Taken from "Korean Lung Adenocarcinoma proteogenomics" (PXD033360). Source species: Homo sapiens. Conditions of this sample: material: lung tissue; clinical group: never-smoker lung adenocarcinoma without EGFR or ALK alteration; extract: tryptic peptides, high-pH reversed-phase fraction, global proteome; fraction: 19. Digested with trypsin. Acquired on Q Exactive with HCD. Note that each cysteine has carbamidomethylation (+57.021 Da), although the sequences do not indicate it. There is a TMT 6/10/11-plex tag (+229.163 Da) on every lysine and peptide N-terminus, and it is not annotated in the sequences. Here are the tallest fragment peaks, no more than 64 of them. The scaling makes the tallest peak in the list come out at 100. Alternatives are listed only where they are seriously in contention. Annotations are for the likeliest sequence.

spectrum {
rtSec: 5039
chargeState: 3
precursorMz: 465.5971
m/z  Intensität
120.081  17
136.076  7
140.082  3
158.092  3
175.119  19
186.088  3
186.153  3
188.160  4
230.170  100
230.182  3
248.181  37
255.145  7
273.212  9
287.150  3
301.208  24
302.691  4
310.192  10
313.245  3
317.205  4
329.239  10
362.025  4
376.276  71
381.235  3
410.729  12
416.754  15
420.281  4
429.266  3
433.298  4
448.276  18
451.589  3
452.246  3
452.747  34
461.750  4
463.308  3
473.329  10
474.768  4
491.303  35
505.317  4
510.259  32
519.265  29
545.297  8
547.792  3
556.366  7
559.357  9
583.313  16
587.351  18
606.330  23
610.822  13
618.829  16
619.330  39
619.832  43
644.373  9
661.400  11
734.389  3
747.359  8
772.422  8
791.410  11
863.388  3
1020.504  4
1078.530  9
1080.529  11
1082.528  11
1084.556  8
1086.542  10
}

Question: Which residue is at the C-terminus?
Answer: The residue is lysine (K).

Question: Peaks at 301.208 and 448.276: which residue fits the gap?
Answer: The two peaks differ by 147.068; this matches phenylalanine (F), residue mass 147.068.

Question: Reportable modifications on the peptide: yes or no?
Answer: Nope.

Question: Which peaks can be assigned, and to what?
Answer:
376.276 y1 +K
491.303 y2 +D
606.330 y3 +D
734.389 y4 +Q
791.410 y5 +G
547.792 y7 2+ +FR
301.208 b1 +A
448.276 b2 +F
302.691 b3 2+ +R
661.400 b4 +G
452.747 b6 2+ +QD
510.259 b7 2+ +D
587.351 b3-NH3
644.373 b4-NH3
273.212 a1
420.281 a2
120.081 F immonium
230.170 whole tag

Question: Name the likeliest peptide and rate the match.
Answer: AFRGQDDK [almost certain]

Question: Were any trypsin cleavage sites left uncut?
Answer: 1 found, after R3.

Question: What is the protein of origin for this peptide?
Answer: EH domain-containing protein 4 (EHD4, Q9H223), residues 209 to 216.

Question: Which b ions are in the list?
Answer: b1, b2, b3, b4, b6 and b7.

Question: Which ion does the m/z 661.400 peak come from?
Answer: m/z 661.400, ion b4, the first 4 residues (AFRG), charge 1+.